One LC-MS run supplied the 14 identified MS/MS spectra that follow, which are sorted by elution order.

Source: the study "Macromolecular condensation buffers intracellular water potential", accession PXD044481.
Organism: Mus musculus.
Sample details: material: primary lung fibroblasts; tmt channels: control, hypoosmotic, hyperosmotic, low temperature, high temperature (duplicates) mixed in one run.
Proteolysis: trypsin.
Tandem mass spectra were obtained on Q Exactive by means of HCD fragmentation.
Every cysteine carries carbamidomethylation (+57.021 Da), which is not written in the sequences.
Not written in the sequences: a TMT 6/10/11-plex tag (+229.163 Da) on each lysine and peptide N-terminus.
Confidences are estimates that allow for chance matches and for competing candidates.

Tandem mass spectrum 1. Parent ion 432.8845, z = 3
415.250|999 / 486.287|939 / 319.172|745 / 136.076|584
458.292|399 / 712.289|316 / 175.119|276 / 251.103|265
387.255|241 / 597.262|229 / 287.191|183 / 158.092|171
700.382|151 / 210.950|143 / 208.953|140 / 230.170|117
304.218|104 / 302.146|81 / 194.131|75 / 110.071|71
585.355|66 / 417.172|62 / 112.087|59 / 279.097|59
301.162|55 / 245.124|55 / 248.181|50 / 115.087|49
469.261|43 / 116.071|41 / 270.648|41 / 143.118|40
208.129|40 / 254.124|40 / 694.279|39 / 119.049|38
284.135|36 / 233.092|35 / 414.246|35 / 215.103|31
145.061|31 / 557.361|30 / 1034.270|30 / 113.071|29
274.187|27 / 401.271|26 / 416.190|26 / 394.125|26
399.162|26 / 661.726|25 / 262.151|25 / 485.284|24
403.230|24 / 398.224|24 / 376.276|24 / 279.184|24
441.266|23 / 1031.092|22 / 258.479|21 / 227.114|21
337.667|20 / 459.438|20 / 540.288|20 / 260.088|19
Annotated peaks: {"175.119": "y1 +R", "262.151": "y2 +S", "319.172": "y3 +G", "597.262": "y5 +YD", "712.289": "y6 +D", "287.191": "b1 +G", "415.250": "b2 +Q", "486.287": "b3 +A", "585.355": "b4 +V", "700.382": "b5 +D", "158.092": "y1-NH3", "245.124": "y2-NH3", "301.162": "y3-H2O", "302.146": "y3-NH3", "416.190": "y4-H2O", "417.172": "y4-NH3", "694.279": "y6-H2O", "398.224": "b2-NH3", "469.261": "b3-NH3", "387.255": "a2", "458.292": "a3", "557.361": "a4", "145.061": "internal-GS", "215.103": "internal-VD", "251.103": "internal-DY-CO", "260.088": "internal-DGS", "279.097": "internal-DY", "394.125": "internal-DYD", "112.087": "immonium R-NH3", "136.076": "immonium Y", "230.170": "intact tag"}
Match: GQAVDYDGSR (confident, 99%)

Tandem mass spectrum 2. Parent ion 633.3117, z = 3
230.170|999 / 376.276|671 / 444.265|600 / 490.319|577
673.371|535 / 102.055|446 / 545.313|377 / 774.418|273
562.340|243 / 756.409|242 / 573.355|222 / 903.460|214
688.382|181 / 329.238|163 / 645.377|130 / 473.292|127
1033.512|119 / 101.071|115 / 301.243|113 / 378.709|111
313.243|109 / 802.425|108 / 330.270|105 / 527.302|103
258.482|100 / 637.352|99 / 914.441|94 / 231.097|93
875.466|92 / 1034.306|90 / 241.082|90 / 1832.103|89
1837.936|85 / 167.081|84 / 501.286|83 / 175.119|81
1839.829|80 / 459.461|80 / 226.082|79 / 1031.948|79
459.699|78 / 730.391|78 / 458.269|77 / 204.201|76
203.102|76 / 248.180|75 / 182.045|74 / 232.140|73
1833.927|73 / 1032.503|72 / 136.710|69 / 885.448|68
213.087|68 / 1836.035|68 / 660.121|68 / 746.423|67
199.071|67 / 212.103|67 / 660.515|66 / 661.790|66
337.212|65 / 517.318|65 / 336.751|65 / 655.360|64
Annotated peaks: {"376.276": "y1 +K", "490.319": "y2 +N", "637.352": "y3 +M[Oxidation]", "329.238": "b1 +V", "444.265": "b2 +D", "545.313": "b3 +T", "673.371": "b4 +Q", "774.418": "b5 +T", "903.460": "b6 +E", "1032.503": "b7 +E", "473.292": "y2-NH3", "573.355": "y3-CH4SO", "688.382": "y4-CH4SO", "802.425": "y5-CH4SO", "527.302": "b3-H2O", "655.360": "b4-H2O", "756.409": "b5-H2O", "885.448": "b6-H2O", "301.243": "a1", "517.318": "a3", "645.377": "a4", "746.423": "a5", "875.466": "a6", "203.102": "internal-TE-CO", "213.087": "internal-TE-H2O", "231.097": "internal-TE", "101.071": "immonium Q", "102.055": "immonium E", "230.170": "intact tag"}
Match: VDTQTEENDM[Oxidation]NK (confident, 99%)

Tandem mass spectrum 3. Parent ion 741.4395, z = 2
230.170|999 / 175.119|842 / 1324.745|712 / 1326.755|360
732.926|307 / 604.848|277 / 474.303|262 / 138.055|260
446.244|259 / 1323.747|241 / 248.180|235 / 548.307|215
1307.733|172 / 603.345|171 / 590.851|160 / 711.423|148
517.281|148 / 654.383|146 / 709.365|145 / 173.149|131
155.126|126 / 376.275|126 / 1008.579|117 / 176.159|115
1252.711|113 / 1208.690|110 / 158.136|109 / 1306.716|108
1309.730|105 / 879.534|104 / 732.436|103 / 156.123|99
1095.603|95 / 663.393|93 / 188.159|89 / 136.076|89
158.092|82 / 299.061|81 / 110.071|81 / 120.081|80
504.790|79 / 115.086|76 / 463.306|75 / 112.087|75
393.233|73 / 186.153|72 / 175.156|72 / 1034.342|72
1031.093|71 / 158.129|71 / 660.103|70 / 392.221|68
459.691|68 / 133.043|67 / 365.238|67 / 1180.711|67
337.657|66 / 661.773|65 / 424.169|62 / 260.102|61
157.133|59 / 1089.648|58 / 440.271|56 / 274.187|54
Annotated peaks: {"175.119": "y1 +R", "274.187": "y2 +V", "474.303": "y4 +SL", "603.345": "y5 +E", "1089.648": "y7 +KE", "393.233": "b1 +Y", "879.534": "b3 +KE", "1008.579": "b4 +E", "504.790": "b4++", "1095.603": "b5 +S", "548.307": "b5++", "1208.690": "b6 +L", "604.848": "b6++", "654.383": "b7++ +V", "158.092": "y1-NH3", "365.238": "a1", "732.436": "precursor-H2O++", "732.926": "precursor-NH3++", "112.087": "immonium R-NH3", "136.076": "immonium Y", "230.170": "intact tag"}
Match: YKEESLVR (confident, 99%)

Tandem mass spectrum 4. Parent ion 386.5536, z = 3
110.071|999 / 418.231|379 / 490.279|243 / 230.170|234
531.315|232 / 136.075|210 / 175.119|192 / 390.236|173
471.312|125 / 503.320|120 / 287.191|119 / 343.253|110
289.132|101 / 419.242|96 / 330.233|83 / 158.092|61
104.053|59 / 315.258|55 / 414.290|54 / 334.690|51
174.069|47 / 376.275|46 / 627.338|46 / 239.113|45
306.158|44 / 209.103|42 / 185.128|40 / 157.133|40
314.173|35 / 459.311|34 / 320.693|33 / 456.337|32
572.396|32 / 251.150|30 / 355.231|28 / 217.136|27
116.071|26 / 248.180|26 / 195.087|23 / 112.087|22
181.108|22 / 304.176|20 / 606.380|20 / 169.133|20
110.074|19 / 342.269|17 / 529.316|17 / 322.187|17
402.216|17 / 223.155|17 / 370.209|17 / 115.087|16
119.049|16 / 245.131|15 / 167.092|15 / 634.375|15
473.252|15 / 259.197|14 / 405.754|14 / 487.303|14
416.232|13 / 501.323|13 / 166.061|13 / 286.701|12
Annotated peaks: {"175.119": "y1 +R", "306.158": "y2 +M", "419.242": "y3 +L", "490.279": "y4 +A", "627.338": "y5 +H", "314.173": "y5++", "287.191": "b1 +G", "418.231": "b2 +M", "531.315": "b3 +L", "334.690": "b4++ +H", "370.209": "b5++ +A", "158.092": "y1-NH3", "289.132": "y2-NH3", "402.216": "y3-NH3", "473.252": "y4-NH3", "259.197": "a1", "390.236": "a2", "503.320": "a3", "157.133": "internal-AL-CO", "181.108": "internal-HA-CO", "185.128": "internal-AL", "209.103": "internal-HA", "217.136": "internal-ML-CO", "223.155": "internal-LH-CO", "245.131": "internal-ML", "251.150": "internal-LH", "322.187": "internal-LHA", "104.053": "immonium M", "110.071": "immonium H", "112.087": "immonium R-NH3", "230.170": "intact tag"}
Match: GMLHALMR (confident, 99%)

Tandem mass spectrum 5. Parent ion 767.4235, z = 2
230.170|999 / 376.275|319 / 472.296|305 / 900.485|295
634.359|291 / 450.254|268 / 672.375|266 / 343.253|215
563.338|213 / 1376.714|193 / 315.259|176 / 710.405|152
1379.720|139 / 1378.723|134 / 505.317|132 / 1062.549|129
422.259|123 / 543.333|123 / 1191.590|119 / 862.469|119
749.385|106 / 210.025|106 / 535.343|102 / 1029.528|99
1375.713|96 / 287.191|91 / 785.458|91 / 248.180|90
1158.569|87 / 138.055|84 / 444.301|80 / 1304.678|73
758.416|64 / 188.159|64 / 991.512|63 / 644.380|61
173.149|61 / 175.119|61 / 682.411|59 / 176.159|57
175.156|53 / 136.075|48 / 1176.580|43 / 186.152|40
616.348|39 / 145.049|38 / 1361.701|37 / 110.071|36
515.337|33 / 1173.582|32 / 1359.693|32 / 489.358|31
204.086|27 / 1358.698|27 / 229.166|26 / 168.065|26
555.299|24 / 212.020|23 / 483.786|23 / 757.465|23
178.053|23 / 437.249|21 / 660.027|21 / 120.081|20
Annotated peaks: {"376.275": "y1 +K", "505.317": "y2 +E", "634.359": "y3 +E", "749.385": "y4 +D", "862.469": "y5 +L", "991.512": "y6 +E", "1062.549": "y7 +A", "1191.590": "y8 +E", "343.253": "b1 +L", "472.296": "b2 +E", "543.333": "b3 +A", "672.375": "b4 +E", "785.458": "b5 +L", "900.485": "b6 +D", "1029.528": "b7 +E", "1158.569": "b8 +E", "616.348": "y3-H2O", "1173.582": "y8-H2O", "315.259": "a1", "444.301": "a2", "515.337": "a3", "644.380": "a4", "757.465": "a5", "758.416": "precursor-H2O++", "230.170": "intact tag"}
Match: LEAELDEEK (confident, 99%)

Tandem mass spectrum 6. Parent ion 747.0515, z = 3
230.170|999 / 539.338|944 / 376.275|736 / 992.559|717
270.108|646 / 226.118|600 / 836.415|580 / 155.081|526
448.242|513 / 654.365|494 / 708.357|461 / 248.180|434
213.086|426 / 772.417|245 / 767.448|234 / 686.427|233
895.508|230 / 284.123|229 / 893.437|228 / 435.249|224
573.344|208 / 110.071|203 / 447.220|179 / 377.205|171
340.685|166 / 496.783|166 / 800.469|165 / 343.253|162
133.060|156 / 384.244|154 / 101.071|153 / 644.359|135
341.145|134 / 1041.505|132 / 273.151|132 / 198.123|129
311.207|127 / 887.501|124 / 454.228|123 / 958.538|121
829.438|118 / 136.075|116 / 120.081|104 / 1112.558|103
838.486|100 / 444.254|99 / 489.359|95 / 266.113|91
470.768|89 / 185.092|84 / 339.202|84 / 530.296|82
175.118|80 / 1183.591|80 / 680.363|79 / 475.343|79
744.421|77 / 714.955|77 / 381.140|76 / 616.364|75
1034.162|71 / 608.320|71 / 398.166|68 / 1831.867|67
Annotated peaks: {"376.275": "y1 +K", "539.338": "y2 +Y", "654.365": "y3 +D", "767.448": "y4 +L", "838.486": "y5 +A", "895.508": "y6 +G", "992.559": "y7 +P", "496.783": "y7++", "377.205": "b1 +M[Oxidation]", "448.242": "b2 +A", "708.357": "b4 +PY", "836.415": "b5 +Q", "893.437": "b6 +G", "384.244": "b2-CH4SO", "644.359": "b4-CH4SO", "772.417": "b5-CH4SO", "829.438": "b6-CH4SO", "1112.558": "b9-CH4SO", "1183.591": "b10-CH4SO", "680.363": "a4", "226.118": "internal-APG", "270.108": "internal-GPD", "284.123": "internal-PDA", "339.202": "internal-PGAL", "341.145": "internal-GPDA", "398.166": "internal-QGPD", "454.228": "internal-PGALD", "101.071": "immonium Q", "136.075": "immonium Y", "230.170": "intact tag"}
Match: M[Oxidation]APYQGPDAAPGALDYK (confident, 99%)

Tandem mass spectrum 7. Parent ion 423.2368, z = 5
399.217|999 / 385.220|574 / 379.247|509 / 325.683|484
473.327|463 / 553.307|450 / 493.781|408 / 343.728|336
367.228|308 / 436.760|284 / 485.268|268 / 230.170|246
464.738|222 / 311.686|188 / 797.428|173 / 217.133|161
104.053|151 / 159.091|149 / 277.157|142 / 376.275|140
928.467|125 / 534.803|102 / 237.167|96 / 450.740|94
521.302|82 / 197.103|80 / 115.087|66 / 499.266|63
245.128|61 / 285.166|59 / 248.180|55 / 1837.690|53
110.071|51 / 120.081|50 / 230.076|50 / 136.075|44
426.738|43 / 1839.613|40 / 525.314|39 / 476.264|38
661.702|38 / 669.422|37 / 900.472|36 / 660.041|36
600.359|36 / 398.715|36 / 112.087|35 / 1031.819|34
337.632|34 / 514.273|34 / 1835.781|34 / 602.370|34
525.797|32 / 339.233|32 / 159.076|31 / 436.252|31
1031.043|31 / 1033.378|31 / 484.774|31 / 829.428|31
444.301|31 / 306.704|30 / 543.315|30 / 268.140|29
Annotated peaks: {"376.275": "y1 +K", "473.327": "y2 +P", "237.167": "y2++", "343.728": "y4++ +GR", "379.247": "y5++ +A", "436.760": "y6++ +D", "493.781": "y7++ +N", "543.315": "y8++ +V", "367.228": "b1 +H", "553.307": "b2 +W", "277.157": "b2++", "325.683": "b3++ +P", "797.428": "b4 +F", "399.217": "b4++", "928.467": "b5 +M", "464.738": "b5++", "514.273": "b6++ +V", "306.704": "y3-NH3++", "669.422": "y4-NH3", "484.774": "y7-H2O++", "485.268": "y7-NH3++", "534.803": "y8-NH3++", "339.233": "a1", "525.314": "a2", "900.472": "a5", "217.133": "internal-PF-CO", "230.076": "internal-ND", "245.128": "internal-PF", "285.166": "internal-AGR", "104.053": "immonium M", "110.071": "immonium H", "112.087": "immonium R-NH3", "120.081": "immonium F", "159.091": "immonium W", "230.170": "intact tag"}
Match: HWPFMVVNDAGRPK (confident, 99%)

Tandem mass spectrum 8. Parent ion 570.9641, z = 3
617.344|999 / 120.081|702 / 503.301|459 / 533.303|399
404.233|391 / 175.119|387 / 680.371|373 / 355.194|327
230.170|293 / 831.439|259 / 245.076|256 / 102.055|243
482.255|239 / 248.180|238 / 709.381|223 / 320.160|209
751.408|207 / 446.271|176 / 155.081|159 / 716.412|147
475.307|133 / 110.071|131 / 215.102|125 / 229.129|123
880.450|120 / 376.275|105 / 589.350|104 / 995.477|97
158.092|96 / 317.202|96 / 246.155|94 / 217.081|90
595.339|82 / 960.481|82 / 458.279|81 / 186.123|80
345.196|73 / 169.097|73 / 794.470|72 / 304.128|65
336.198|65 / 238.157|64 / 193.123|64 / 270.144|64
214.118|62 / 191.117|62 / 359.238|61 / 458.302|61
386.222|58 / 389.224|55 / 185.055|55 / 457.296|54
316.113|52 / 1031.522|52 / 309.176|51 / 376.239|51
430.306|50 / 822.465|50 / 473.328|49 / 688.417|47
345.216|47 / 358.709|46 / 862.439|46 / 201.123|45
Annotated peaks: {"175.119": "y1 +R", "246.155": "y2 +A", "359.238": "y3 +L", "446.271": "y4 +S", "533.303": "y5 +S", "680.371": "y6 +F", "751.408": "y7 +A", "880.450": "y8 +E", "995.477": "y9 +D", "317.202": "b1 +S", "404.233": "b2 +S", "503.301": "b3 +V", "617.344": "b4 +N", "716.412": "b5 +V", "831.439": "b6 +D", "960.481": "b7 +E", "1031.522": "b8 +A", "158.092": "y1-NH3", "229.129": "y2-NH3", "862.439": "y8-H2O", "386.222": "b2-H2O", "376.239": "a2", "475.307": "a3", "589.350": "a4", "688.417": "a5", "186.123": "internal-VN-CO", "201.123": "internal-SL", "214.118": "internal-VN", "215.102": "internal-VD", "217.081": "internal-DE-CO", "245.076": "internal-DE", "316.113": "internal-DEA", "102.055": "immonium E", "120.081": "immonium F", "230.170": "intact tag"}
Match: SSVNVDEAFSSLAR (confident, 99%)

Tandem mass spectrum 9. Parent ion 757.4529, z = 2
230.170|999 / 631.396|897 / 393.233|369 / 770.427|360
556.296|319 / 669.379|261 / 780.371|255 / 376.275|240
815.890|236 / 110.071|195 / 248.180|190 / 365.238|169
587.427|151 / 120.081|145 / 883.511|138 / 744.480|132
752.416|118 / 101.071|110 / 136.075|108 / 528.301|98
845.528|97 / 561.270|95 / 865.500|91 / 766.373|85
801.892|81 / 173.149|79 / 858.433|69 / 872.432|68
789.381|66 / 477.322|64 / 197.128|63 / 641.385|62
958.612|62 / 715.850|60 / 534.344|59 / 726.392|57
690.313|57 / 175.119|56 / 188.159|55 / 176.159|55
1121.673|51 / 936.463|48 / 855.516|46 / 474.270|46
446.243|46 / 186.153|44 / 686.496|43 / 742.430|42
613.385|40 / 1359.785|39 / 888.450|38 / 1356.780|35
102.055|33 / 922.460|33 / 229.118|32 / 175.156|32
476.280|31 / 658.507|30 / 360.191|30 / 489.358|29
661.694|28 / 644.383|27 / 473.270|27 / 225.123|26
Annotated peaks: {"376.275": "y1 +K", "477.322": "y2 +T", "534.344": "y3 +G", "631.396": "y4 +P", "744.480": "y5 +L", "845.528": "y6 +T", "958.612": "y7 +L", "1121.673": "y8 +Y", "393.233": "b1 +Y", "556.296": "b2 +Y", "669.379": "b3 +L", "770.427": "b4 +T", "883.511": "b5 +L", "613.385": "y4-H2O", "752.416": "b4-H2O", "865.500": "b5-H2O", "365.238": "a1", "528.301": "a2", "641.385": "a3", "742.430": "a4", "855.516": "a5", "136.075": "immonium Y", "230.170": "intact tag"}
Match: YYLTLPGTK (confident, 99%)

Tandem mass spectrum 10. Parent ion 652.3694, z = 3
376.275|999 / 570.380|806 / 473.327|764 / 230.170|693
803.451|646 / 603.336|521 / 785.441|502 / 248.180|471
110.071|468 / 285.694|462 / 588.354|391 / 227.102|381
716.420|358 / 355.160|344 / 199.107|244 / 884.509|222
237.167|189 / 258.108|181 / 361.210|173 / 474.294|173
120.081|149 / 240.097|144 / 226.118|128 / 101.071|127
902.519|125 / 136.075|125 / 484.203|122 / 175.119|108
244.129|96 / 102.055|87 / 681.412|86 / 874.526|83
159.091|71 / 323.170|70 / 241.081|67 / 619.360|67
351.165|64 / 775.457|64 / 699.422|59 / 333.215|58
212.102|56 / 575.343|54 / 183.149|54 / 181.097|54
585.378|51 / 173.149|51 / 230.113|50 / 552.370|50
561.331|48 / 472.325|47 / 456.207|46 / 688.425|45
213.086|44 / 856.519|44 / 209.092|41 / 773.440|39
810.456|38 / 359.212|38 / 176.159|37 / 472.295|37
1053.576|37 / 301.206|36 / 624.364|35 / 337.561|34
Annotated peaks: {"376.275": "y1 +K", "473.327": "y2 +P", "237.167": "y2++", "570.380": "y3 +P", "285.694": "y3++", "699.422": "y4 +E", "1053.576": "y7 +PEQ", "361.210": "b1 +M", "474.294": "b2 +L", "603.336": "b3 +E", "716.420": "b4 +L", "803.451": "b5 +S", "902.519": "b6 +V", "552.370": "y3-H2O", "681.412": "y4-H2O", "810.456": "y5-NH3", "785.441": "b5-H2O", "884.509": "b6-H2O", "333.215": "a1", "575.343": "a3", "688.425": "a4", "775.457": "a5", "874.526": "a6", "199.107": "internal-PE-CO", "209.092": "internal-PE-H2O", "227.102": "internal-PE", "230.113": "internal-EQ-CO", "240.097": "internal-EQ-H2O", "258.108": "internal-EQ", "355.160": "internal-PEQ", "484.203": "internal-PEQE", "101.071": "immonium Q", "102.055": "immonium E", "230.170": "intact tag"}
Match: MLELSVPEQEPPK (confident, 99%)

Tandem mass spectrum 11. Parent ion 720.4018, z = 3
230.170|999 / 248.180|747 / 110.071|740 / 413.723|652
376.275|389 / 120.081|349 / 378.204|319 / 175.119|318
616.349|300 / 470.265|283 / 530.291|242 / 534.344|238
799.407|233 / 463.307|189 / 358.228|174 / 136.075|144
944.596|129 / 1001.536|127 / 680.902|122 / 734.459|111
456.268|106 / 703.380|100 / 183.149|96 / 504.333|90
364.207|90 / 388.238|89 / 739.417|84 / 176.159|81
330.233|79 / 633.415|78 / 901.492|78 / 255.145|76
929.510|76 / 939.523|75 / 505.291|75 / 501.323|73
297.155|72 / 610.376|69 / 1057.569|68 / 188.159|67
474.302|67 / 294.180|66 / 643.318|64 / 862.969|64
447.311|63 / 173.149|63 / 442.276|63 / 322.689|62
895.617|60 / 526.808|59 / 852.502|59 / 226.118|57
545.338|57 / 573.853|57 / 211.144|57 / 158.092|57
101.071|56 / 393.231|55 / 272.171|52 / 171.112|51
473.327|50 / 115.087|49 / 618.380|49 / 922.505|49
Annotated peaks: {"175.119": "y1 +R", "799.407": "y7", "901.492": "y14++", "358.228": "b1 +Q", "505.291": "b2 +F", "618.380": "b3 +L", "573.853": "b6++ +GNK", "680.902": "b8++ +VD", "862.969": "b12++", "158.092": "y1-NH3", "330.233": "a1", "101.071": "immonium Q", "120.081": "immonium F", "136.075": "immonium Y", "230.170": "intact tag"}
Match: QFLGNKVDSYGGFLR (confident, 99%)

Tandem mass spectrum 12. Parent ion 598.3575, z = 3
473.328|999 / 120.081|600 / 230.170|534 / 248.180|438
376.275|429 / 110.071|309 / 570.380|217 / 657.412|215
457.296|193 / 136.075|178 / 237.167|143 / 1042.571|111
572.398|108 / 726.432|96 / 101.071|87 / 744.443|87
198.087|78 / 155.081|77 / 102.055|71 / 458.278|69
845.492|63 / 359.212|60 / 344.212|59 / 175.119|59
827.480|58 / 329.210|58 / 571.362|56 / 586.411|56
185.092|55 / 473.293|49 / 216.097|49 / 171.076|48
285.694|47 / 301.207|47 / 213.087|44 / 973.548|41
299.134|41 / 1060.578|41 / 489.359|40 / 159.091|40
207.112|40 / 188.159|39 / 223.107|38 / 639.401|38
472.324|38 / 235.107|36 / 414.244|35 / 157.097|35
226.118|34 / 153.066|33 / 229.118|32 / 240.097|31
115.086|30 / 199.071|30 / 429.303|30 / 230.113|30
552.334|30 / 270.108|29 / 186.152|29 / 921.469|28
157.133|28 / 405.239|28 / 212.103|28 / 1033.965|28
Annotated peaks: {"376.275": "y1 +K", "473.328": "y2 +P", "237.167": "y2++", "586.411": "y3 +I", "344.212": "b1 +N", "457.296": "b2 +L", "570.380": "b3 +L", "657.412": "b4 +S", "744.443": "b5 +S", "845.492": "b6 +T", "973.548": "b7 +Q", "1060.578": "b8 +S", "639.401": "b4-H2O", "726.432": "b5-H2O", "827.480": "b6-H2O", "1042.571": "b8-H2O", "429.303": "a2", "198.087": "internal-QS-H2O", "207.112": "internal-SF-CO", "212.103": "internal-TQ-H2O", "216.097": "internal-QS", "230.113": "internal-TQ", "235.107": "internal-SF", "101.071": "immonium Q", "120.081": "immonium F", "230.170": "intact tag"}
Match: NLLSSTQSFIPK (confident, 99%)

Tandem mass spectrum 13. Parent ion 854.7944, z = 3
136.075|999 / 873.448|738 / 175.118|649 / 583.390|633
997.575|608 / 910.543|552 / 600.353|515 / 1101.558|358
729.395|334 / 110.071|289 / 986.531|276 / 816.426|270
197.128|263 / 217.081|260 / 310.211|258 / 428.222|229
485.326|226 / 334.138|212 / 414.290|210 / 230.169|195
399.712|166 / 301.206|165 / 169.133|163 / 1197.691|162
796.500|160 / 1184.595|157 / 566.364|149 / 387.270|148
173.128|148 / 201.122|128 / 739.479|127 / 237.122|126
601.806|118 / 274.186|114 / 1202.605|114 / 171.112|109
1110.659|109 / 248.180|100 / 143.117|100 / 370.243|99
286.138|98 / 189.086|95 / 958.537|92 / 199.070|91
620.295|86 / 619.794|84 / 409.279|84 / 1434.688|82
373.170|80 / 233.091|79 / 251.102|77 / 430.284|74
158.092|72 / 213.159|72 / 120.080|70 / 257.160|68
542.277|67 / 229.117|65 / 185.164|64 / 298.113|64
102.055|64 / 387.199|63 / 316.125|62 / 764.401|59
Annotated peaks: {"175.118": "y1 +R", "274.186": "y2 +V", "387.270": "y3 +L", "583.390": "y5 +PV", "739.479": "y7 +GV", "370.243": "y7++", "796.500": "y8 +G", "910.543": "y10 +GG", "997.575": "y11 +S", "1110.659": "y12 +L", "1197.691": "y13 +S", "301.206": "b1 +A", "414.290": "b2 +L", "485.326": "b3 +A", "600.353": "b4 +D", "729.395": "b5 +E", "816.426": "b6 +S", "873.448": "b7 +G", "986.531": "b8 +L", "1101.558": "b9 +D", "1202.605": "b10 +T", "158.092": "y1-NH3", "257.160": "y2-NH3", "566.364": "y5-NH3", "1184.595": "b10-H2O", "1434.688": "b12-H2O", "958.537": "a8", "143.117": "internal-GL-CO", "169.133": "internal-VP-CO", "171.112": "internal-GL", "173.128": "internal-SL-CO", "185.164": "internal-VL-CO", "189.086": "internal-ES-CO", "197.128": "internal-VP", "199.070": "internal-ES-H2O", "201.122": "internal-SL", "213.159": "internal-VL", "217.081": "internal-ES", "229.117": "internal-LD", "233.091": "internal-YS-H2O", "251.102": "internal-YS", "286.138": "internal-GLD", "310.211": "internal-PVL", "373.170": "internal-SGLD", "409.279": "internal-VPVL", "102.055": "immonium E", "136.075": "immonium Y", "230.169": "intact tag"}
Match: ALADESGLDTYSLSGGGGVPVLVR (confident, 99%)

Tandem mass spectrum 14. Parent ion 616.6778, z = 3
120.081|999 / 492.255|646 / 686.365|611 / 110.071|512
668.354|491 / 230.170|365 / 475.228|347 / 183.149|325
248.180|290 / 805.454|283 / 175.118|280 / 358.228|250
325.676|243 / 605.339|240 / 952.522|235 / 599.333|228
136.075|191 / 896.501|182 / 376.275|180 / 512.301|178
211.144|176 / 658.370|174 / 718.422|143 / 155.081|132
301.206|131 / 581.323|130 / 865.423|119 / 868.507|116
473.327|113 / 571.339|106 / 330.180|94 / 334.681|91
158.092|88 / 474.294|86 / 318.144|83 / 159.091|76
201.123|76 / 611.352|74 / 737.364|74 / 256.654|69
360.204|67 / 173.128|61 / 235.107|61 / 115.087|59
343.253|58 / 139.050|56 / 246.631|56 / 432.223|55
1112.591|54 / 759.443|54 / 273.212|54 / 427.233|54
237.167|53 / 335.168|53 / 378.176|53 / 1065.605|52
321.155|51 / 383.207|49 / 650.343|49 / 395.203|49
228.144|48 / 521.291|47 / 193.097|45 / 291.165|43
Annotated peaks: {"175.118": "y1 +R", "395.203": "y3 +GY", "492.255": "y4 +P", "246.631": "y4++", "605.339": "y5 +L", "718.422": "y6 +L", "805.454": "y7 +S", "952.522": "y8 +F", "1065.605": "y9 +L", "301.206": "b1 +A", "358.228": "b2 +G", "512.301": "b4 +PG", "599.333": "b5 +S", "686.365": "b6 +S", "896.501": "b8 +PL", "158.092": "y1-NH3", "321.155": "y2-NH3", "378.176": "y3-NH3", "475.228": "y4-NH3", "581.323": "b5-H2O", "668.354": "b6-H2O", "1112.591": "b10-H2O", "273.212": "a1", "571.339": "a5", "658.370": "a6", "868.507": "a8", "155.081": "internal-GP", "173.128": "internal-SL-CO", "183.149": "internal-PL-CO", "201.123": "internal-SL", "211.144": "internal-PL", "235.107": "internal-FS", "318.144": "internal-PGY", "120.081": "immonium F", "136.075": "immonium Y", "230.170": "intact tag"}
Match: AGPGSSPLFSLLPGYR (confident, 99%)